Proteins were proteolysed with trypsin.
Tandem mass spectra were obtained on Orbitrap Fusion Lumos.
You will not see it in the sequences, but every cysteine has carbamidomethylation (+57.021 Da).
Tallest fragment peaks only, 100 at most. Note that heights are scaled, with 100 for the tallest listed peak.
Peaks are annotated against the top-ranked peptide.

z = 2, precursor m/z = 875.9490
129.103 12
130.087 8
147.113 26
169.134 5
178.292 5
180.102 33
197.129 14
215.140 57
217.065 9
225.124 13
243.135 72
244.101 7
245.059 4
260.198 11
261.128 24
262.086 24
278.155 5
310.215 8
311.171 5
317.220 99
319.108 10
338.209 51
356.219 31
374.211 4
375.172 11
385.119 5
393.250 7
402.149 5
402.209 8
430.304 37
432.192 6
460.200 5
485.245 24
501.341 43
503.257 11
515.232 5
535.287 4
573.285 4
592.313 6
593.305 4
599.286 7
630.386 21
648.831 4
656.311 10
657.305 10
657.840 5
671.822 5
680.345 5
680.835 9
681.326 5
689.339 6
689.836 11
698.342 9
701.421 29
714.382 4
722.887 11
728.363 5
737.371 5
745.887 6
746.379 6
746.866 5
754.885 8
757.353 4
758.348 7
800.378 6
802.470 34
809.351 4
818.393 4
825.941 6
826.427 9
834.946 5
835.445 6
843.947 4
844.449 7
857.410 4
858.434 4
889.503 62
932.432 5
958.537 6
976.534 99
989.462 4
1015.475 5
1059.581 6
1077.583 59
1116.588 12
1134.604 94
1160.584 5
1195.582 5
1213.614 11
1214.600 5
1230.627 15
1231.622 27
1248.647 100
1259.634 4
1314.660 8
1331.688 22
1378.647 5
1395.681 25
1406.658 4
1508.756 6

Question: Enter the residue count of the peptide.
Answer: The peptide is 17 residues long.

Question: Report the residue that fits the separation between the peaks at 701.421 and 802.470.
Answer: The spacing of 101.049 matches threonine (T), whose residue mass is 101.048.

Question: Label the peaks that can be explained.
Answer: 129.10 y1-H2O+ | 130.09 y1-NH3+ | 147.11 y1+ | 215.14 a2+ | 225.12 b2-H2O+ | 243.14 b2+ | 260.20 y2+ | 261.13 int LM(ox) | 262.09 int M(ox)N | 317.22 y3+ | 319.11 int M(ox)NG | 338.21 b3-H2O+ | 356.22 b3+ | 374.21 int LLM(ox) | 375.17 int LM(ox)N | 430.30 y4+ | 432.19 int LM(ox)NG | 485.25 b4-H2O+ | 501.34 y5+ | 503.26 b4+ | 599.29 b5-H2O+ | 630.39 y6+ | 656.31 b6-H2O+ | 689.34 y14-H2O++ | 689.84 y14-NH3++ | 698.34 y14++ | 701.42 y7+ | 722.89 y15-CH4SO++ | 745.89 y15-H2O++ | 746.38 y15-NH3++ | 754.89 y15++ | 757.35 b7-H2O+ | 758.35 b7-NH3+ | 802.47 y8+ | 843.95 precursor-CH4SO++ | 844.45 precursor-CH4SO++ M+1 | 889.50 y9+ | 976.53 y10+ | 1059.58 y11-H2O+ | 1077.58 y11+ | 1116.59 y12-H2O+ | 1134.60 y12+ | 1230.63 y13-H2O+ | 1231.62 y13-NH3+ | 1248.65 y13+ | 1331.69 y14-CH4SO+ | 1378.65 y14-NH3+ | 1395.68 y14+ | 1508.76 y15+

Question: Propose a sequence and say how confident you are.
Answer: ELLM(ox)NGTSSTAEAIGLK
Conf.: 99%
Other candidates: nothing close